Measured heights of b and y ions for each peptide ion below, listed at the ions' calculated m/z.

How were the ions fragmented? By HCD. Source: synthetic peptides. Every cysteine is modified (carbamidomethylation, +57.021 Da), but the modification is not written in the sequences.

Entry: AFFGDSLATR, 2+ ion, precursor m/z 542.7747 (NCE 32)
219.11 19 b2+
347.20 2 y3+
547.32 3 y5+
719.37 5 y7+
866.44 100 y8+
1013.51 3 y9+

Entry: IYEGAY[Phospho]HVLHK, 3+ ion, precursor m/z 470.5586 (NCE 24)
147.11 4 y1+
277.15 13 b2+
284.17 4 y2+
397.26 3 y3+
406.20 1 b3+
438.71 1 y6++
474.23 2 y7++
496.32 2 y4+
502.74 28 y8++
567.26 58 y9++
633.38 2 y5+
648.79 100 y10++
1004.47 4 y8+
1013.41 2 b8+

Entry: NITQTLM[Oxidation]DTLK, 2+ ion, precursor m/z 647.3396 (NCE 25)
147.11 11 y1+
228.13 76 b2+
260.20 3 y2+
312.16 3 y5++
329.18 19 b3+
361.24 4 y3+
457.24 3 b4+
476.27 6 y4+
483.25 3 y8++
533.78 35 y9++
558.29 5 b5+
590.32 4 y10++
623.31 12 y5+
671.37 1 b6+
736.39 16 y6+
837.44 40 y7+
965.50 24 y8+
1066.54 100 y9+

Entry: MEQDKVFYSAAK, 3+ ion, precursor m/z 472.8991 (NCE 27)
147.11 16 y1+
218.15 13 y2+
261.09 29 b2+
270.14 4 y5++
289.19 8 y3+
316.64 1 b5++
343.68 6 y6++
366.17 2 b6++
376.22 31 y4+
389.15 5 b3+
393.21 1 y7++
439.71 2 b7++
504.18 6 b4+
514.77 12 y9++
539.28 47 y5+
578.80 40 y10++
632.27 10 b5+
643.32 100 y11++
686.35 57 y6+
731.34 12 b6+
785.42 20 y7+
878.41 4 b7+
913.51 6 y8+
1028.54 6 y9+

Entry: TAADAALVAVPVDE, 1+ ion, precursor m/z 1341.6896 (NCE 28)
173.09 1 b2+
244.13 2 b3+
263.09 2 y2+
359.16 10 b4+
430.19 14 b5+
459.21 50 y4+
501.23 46 b6+
558.28 15 y5+
614.31 68 b7+
713.38 72 b8+
728.38 2 y7+
784.42 100 b9+
883.49 17 b10+

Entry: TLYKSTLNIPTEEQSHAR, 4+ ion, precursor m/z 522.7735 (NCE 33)
175.12 8 y1+
215.14 18 b2+
246.16 6 y2+
352.17 24 y9+++
364.18 2 y6++
378.20 2 b3+
383.21 7 y3+
428.70 6 y7++
461.26 3 b8++
470.25 14 y4+
479.22 19 y8++
506.30 28 b4+
527.75 100 y9++
566.32 2 b10++
584.29 3 y10++
593.33 5 b5+
598.31 15 y5+
625.32 2 y16+++
694.38 4 b6+
727.35 20 y6+
791.89 1 y14++
807.46 6 b7+
856.39 19 y7+
921.50 14 b8+
957.44 25 y8+
1054.49 12 y9+

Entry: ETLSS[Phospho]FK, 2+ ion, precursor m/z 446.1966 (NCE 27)
147.11 62 y1+
231.10 18 b2+
274.61 3 y4++
294.18 47 y2+
331.15 49 y5++
381.68 6 y6++
461.18 41 y3+
548.21 100 y4+
661.30 74 y5+
762.34 14 y6+

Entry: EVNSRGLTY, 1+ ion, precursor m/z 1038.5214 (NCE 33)
229.12 9 b2+
283.13 9 y2+
343.16 19 b3+
430.19 9 b4+
586.29 100 b5+
609.34 6 y5+
643.32 16 b6+
696.37 22 y6+
756.40 17 b7+
810.41 8 y7+
857.45 51 b8+
909.48 67 y8+

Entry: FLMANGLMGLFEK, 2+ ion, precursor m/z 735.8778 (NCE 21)
147.11 8 y1+
261.16 100 b2+
276.16 10 y2+
392.20 35 b3+
423.22 27 y3+
463.24 22 b4+
504.76 3 y9++
536.31 3 y4+
577.28 13 b5+
593.33 38 y5+
605.80 70 y11++
634.30 4 b6+
662.34 12 y12++
724.37 43 y6+
747.39 10 b7+
837.45 14 y7+
878.43 9 b8+
894.48 40 y8+
935.45 3 b9+
1008.52 61 y9+
1048.53 10 b10+
1079.56 66 y10+
1195.60 4 b11+
1210.60 90 y11+
1324.64 5 b12+

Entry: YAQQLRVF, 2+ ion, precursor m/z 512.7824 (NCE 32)
166.09 100 y1+
235.11 23 b2+
265.15 9 y2+
363.17 9 b3+
380.71 5 b6++
421.26 17 y3+
534.34 33 y4+
662.40 61 y5+
760.41 9 b6+
790.46 69 y6+
859.48 10 b7+
861.49 46 y7+

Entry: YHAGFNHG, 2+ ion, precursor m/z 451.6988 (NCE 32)
213.10 54 y2+
301.13 100 b2+
370.17 52 y7++
372.17 20 b3+
531.23 20 y5+
602.27 74 y6+
690.30 18 b6+

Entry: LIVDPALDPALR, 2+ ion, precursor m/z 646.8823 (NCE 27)
175.12 2 y1+
227.18 79 b2+
326.24 10 b3+
426.75 70 y8++
441.27 21 b4+
456.29 32 y4+
484.26 11 y9++
533.80 3 y10++
538.32 1 b5+
571.32 14 y5+
590.34 1 y11++
609.36 2 b6+
684.40 10 y6+
722.44 2 b7+
755.44 9 y7+
837.47 2 b8+
852.49 100 y8+
967.52 42 y9+
1066.59 44 y10+

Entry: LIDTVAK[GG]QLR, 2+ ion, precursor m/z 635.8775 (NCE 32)
175.12 8 y1+
227.18 17 b2+
288.20 6 y2+
342.20 11 b3+
365.22 3 y5++
414.76 4 y6++
416.26 10 y3+
443.25 7 b4+
522.79 5 y8++
542.32 2 b5+
579.34 5 y9++
658.40 16 y4+
729.44 67 y5+
828.51 25 y6+
929.55 29 y7+
1044.58 100 y8+
1157.66 5 y9+